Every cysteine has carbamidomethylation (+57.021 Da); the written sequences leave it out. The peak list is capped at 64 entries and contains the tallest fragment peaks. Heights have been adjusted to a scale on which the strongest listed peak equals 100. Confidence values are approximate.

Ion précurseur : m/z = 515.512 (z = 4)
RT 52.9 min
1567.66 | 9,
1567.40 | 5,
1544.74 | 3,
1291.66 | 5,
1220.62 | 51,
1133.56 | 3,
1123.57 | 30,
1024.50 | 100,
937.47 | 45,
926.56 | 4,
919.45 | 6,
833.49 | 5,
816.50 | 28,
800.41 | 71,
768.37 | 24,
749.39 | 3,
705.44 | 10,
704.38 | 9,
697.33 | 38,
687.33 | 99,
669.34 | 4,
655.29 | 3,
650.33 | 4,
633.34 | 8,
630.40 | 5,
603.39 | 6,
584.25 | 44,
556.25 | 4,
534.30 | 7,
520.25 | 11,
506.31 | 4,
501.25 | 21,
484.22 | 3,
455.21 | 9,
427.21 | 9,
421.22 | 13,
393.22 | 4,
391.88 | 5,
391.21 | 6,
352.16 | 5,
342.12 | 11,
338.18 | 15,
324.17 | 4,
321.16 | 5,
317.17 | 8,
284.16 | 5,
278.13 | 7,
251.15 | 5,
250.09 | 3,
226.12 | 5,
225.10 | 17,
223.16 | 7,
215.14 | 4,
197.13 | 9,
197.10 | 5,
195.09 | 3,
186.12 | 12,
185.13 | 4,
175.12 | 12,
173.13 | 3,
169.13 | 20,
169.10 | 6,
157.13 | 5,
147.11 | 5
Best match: M[Oxidation]GHIELAAPVSHIWYYR
Match confidence: almost certain, 99%
Mods: oxidation on M1
Chemical formula: C96H139N25O24S
Explained intensity: 83%
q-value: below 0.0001
Residues whose order the peaks leave open: M1-H3
Annotation: 157.13 [internal LA-CO], 169.10 [internal AP], 169.13 [internal PV-CO], 175.12 [y(1)], 185.13 [internal LA], 195.09 [internal GH], 197.10 [internal SH-CO], 197.13 [internal PV], 223.16 [internal HI-CO], 225.10 [internal SH], 251.15 [internal HI], 278.13 [b(3)-CH4SO], 284.16 [internal PVS], 321.16 [y(2)-NH3], 324.17 [internal VSH], 338.18 [y(2)], 342.12 [b(3)], 391.21 [b(4)-CH4SO], 421.22 [internal PVSH], 427.21 [a(4)], 455.21 [b(4)], 484.22 [y(3)-NH3], 501.25 [y(3)], 520.25 [b(5)-CH4SO], 534.30 [internal PVSHI], 556.25 [a(5)], 584.25 [b(5)], 633.34 [b(6)-CH4SO], 669.34 [a(6)], 687.33 [y(4)], 697.33 [b(6)], 704.38 [b(7)-CH4SO], 768.37 [b(7)], 800.41 [y(5)], 937.47 [y(6)], 1024.50 [y(7)], 1123.57 [y(8)], 1220.62 [y(9)], 1291.66 [y(10)]

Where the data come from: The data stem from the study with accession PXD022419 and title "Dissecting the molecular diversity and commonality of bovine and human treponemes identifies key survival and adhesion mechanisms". Recorded for this sample: organism: Treponema phagedenis; material: cell pellet. The peptides result from digestion with trypsin. Instrument = Q Exactive.